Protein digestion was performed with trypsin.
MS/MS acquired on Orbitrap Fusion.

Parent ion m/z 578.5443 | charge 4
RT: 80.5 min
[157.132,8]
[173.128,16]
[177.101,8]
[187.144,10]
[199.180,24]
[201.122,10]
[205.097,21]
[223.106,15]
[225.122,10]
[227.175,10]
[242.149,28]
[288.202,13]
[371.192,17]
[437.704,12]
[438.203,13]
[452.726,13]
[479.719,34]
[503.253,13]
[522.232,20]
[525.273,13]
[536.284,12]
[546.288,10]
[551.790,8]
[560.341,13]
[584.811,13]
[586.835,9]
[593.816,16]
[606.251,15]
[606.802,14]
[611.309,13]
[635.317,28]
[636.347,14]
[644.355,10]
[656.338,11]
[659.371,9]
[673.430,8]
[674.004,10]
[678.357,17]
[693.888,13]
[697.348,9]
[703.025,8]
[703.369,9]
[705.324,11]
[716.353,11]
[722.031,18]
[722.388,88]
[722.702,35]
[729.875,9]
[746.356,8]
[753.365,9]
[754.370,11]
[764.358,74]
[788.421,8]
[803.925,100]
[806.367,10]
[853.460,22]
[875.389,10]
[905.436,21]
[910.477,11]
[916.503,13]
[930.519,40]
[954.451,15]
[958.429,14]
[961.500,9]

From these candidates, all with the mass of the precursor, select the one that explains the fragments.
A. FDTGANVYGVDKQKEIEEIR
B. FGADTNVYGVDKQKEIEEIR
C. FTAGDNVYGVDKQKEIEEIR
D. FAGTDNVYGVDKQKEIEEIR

Selected: B, FGADTNVYGVDKQKEIEEIR.

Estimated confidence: secure, 99%
Fragment matches:
y13^2	803.925
y12^2	722.388
y14^2	853.460
b2	205.097
y19^3	722.031
b6	606.251
y2	288.202
y7	916.503
y11^2	693.888
y13^3	536.284
b7	705.324
y15^2	910.477
y10^2	644.355
y4	546.288
y5	659.371
y9^2	586.835
b14-H2O^2	753.365
y18^3	703.025
a2	177.101
y6	788.421